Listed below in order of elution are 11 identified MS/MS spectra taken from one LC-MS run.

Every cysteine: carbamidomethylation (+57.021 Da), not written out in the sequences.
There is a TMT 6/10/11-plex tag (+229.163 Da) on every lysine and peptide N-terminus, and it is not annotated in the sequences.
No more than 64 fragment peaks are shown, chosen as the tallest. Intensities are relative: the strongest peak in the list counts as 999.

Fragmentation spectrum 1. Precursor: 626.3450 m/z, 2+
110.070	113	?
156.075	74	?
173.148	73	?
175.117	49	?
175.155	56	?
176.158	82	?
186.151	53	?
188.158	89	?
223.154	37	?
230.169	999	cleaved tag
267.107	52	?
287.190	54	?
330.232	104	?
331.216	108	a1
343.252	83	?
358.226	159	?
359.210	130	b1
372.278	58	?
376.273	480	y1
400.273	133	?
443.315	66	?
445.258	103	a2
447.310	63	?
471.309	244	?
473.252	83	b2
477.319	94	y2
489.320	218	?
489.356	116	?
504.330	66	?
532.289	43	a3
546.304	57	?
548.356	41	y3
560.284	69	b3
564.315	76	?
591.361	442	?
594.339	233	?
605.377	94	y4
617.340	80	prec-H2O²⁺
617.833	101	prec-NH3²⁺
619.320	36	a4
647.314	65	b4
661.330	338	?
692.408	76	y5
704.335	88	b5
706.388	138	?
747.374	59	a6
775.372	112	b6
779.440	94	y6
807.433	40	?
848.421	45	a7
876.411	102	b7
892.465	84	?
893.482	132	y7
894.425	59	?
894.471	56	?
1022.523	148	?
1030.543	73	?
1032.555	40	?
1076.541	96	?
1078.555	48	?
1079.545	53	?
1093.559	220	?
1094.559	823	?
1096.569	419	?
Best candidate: ENSSGATK
Confidence: 99%

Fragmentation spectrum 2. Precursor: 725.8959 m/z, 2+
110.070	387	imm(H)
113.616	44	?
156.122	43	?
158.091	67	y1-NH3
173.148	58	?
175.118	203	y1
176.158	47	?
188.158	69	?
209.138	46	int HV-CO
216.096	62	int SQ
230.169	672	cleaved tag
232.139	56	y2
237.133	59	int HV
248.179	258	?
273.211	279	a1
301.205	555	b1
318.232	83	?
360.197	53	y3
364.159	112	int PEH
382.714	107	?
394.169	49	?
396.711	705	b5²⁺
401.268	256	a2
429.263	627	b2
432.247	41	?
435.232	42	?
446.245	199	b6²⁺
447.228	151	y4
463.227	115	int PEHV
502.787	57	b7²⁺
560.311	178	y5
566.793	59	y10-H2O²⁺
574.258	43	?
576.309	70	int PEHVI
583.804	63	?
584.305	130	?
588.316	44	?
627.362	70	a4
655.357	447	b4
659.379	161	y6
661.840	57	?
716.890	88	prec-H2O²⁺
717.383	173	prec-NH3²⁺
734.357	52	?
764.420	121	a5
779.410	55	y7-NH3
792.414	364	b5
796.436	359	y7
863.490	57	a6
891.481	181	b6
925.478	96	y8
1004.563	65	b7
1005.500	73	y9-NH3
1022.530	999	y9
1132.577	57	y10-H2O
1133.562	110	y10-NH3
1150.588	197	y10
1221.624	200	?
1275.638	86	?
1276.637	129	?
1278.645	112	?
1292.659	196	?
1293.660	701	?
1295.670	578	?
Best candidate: AQPEHVISQGR
Confidence: 99%

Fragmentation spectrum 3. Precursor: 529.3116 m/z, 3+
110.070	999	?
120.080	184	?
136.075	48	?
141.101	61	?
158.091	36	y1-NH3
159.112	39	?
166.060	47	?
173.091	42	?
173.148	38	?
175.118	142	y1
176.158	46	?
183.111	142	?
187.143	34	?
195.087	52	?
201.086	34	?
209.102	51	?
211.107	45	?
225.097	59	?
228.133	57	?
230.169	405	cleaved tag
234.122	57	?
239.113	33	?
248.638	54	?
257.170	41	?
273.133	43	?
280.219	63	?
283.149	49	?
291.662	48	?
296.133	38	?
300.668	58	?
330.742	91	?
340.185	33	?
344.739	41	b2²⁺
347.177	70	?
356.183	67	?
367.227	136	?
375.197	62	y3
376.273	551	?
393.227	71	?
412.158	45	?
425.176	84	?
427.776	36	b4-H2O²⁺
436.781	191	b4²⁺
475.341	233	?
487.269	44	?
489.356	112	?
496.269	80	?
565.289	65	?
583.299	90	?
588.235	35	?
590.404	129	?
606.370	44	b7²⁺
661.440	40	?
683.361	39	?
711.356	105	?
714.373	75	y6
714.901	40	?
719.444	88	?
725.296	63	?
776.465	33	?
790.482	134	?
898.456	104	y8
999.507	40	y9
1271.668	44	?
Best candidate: KTPSPIEAER
Confidence: 90%

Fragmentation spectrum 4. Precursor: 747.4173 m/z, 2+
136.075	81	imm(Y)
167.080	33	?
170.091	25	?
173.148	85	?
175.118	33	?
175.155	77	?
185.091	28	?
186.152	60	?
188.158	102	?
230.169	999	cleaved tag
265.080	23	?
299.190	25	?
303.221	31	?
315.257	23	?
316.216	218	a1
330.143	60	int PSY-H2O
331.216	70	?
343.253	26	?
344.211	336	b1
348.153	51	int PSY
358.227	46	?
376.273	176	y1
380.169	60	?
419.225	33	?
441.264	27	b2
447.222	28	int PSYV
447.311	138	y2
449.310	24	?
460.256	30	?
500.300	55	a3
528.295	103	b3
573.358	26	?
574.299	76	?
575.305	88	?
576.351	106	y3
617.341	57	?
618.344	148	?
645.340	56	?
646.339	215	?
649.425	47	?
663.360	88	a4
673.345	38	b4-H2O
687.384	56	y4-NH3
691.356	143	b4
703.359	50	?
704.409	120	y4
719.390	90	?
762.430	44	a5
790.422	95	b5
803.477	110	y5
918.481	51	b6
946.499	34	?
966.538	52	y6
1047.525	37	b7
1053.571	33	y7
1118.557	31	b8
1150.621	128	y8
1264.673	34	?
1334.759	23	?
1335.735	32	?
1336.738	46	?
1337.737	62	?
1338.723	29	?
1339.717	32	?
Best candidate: NPSYVQEAK
Confidence: 99%

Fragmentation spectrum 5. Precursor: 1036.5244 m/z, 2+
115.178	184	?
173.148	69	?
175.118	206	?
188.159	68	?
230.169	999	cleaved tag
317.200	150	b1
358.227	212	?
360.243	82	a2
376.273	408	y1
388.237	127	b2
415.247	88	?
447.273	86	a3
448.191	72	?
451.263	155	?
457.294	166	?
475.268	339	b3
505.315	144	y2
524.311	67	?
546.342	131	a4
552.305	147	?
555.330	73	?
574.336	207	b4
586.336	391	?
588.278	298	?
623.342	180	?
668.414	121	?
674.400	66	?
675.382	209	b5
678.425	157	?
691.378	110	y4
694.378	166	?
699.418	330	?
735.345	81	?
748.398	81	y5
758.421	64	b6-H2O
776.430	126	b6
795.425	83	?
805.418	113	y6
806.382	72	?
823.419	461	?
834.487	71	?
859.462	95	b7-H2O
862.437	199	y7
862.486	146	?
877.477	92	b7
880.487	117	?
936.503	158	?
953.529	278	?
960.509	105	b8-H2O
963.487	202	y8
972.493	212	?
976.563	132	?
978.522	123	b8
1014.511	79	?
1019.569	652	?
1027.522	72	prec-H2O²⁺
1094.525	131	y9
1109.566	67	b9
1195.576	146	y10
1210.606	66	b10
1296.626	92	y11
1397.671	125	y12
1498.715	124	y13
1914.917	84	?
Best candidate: SASVTTTTMTGGGGEEK
Confidence: 99%

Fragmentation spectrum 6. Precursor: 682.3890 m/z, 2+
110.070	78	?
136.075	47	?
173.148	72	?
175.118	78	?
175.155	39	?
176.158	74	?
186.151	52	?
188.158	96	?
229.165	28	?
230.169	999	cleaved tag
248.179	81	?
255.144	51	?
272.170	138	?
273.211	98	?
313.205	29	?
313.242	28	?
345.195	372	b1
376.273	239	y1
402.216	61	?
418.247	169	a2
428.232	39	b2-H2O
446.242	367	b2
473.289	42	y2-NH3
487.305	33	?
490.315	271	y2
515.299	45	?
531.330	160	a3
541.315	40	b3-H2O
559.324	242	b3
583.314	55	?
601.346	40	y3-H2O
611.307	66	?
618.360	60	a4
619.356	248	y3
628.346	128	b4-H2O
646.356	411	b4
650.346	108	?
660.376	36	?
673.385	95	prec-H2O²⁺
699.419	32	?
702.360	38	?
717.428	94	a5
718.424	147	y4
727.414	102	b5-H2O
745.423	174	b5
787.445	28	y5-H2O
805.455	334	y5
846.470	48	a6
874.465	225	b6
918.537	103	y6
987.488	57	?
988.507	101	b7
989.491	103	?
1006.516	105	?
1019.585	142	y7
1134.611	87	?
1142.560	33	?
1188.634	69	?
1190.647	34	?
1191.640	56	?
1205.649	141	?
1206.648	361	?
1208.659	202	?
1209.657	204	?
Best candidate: DTISVENK
Confidence: 99%

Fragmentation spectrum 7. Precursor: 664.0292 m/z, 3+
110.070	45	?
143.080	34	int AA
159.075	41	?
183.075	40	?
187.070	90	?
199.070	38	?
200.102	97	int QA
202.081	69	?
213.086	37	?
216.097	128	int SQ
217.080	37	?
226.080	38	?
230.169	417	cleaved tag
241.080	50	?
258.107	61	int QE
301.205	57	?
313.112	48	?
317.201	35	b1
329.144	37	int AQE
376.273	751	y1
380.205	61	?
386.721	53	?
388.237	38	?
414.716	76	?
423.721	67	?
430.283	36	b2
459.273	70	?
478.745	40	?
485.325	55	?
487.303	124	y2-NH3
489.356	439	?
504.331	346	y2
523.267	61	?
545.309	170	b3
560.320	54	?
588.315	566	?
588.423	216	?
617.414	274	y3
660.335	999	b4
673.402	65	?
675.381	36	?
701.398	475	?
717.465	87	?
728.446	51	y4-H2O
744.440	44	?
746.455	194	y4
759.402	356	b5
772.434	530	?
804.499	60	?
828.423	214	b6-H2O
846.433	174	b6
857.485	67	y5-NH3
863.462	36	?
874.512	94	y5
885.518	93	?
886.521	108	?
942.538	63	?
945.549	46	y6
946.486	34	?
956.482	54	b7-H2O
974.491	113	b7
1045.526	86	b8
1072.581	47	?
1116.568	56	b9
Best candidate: SLDDVSQAAQELQK
Confidence: 99%

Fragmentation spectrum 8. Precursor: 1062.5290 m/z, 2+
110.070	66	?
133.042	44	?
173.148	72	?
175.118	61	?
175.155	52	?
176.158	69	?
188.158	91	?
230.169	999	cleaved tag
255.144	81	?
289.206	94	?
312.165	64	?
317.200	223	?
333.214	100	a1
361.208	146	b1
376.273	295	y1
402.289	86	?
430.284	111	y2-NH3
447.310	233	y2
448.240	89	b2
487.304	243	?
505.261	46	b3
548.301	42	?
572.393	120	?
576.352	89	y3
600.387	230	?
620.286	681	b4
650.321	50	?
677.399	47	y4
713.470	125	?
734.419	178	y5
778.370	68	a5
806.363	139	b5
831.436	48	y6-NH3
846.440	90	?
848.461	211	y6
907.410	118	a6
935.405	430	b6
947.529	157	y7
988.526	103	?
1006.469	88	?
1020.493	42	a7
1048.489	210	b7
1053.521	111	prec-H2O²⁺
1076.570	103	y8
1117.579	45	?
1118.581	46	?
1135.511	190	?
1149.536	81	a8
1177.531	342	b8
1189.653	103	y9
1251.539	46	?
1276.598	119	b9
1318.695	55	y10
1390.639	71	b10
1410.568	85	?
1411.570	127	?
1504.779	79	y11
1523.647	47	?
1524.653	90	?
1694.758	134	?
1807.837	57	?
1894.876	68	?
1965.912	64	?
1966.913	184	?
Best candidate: MSGDWELEVNGTEAK
Confidence: 99%

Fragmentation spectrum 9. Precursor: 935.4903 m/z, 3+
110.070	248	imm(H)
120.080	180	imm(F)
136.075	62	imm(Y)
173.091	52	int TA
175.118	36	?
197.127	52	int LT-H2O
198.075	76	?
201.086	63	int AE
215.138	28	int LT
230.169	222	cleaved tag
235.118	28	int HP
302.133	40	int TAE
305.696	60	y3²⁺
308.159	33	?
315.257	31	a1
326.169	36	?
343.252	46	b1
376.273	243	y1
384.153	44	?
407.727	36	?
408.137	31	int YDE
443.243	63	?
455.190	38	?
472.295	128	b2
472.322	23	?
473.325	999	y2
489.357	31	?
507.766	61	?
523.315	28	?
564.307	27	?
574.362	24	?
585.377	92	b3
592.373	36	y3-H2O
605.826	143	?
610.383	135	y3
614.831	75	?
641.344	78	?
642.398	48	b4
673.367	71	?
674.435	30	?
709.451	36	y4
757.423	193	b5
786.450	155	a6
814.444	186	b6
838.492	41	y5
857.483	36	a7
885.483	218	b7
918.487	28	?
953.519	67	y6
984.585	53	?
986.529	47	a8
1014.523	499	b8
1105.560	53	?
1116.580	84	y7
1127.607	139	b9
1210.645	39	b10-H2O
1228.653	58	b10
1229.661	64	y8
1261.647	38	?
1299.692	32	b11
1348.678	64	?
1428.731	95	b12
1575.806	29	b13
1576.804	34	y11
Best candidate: IEIGDGAELTAEFLYDEVHPK
Confidence: 99%

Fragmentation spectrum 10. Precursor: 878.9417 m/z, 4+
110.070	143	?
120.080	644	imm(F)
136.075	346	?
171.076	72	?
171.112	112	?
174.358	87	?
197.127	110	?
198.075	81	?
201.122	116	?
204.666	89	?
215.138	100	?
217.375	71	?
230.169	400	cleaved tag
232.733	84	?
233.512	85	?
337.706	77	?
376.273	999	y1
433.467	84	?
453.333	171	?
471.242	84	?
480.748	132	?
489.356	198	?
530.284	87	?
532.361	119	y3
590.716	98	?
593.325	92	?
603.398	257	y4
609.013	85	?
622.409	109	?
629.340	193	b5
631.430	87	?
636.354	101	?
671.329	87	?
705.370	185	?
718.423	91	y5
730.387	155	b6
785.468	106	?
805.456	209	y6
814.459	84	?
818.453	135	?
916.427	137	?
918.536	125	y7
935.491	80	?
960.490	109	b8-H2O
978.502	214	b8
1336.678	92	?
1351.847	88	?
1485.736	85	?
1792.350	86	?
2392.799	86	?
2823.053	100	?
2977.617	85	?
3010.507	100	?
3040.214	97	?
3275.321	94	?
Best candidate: AGEAATFTVDCSEAGEAELTIEILSDAGVK
Confidence: 90%

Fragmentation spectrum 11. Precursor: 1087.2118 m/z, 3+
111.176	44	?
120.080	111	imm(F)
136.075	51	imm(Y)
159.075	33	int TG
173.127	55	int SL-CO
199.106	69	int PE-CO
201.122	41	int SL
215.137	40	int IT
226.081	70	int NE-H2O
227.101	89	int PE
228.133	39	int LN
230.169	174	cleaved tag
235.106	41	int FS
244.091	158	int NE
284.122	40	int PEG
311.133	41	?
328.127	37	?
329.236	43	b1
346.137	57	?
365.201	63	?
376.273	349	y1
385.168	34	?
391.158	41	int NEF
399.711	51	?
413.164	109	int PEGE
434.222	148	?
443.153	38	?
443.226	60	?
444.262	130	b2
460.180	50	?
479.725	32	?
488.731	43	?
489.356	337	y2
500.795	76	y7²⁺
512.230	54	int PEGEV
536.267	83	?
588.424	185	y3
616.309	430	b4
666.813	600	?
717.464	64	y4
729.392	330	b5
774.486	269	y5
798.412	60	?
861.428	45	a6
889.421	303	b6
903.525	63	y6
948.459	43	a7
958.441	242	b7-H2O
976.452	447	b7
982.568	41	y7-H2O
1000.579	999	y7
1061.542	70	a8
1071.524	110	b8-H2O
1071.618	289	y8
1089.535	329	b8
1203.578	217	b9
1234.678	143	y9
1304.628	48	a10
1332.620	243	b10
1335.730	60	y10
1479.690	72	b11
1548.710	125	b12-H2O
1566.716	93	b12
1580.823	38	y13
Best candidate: VDGDICSLNEFSITGSTYAPEGEVLK
Confidence: 99%

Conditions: The peptides come from proteins digested with trypsin. The fragments were produced by HCD.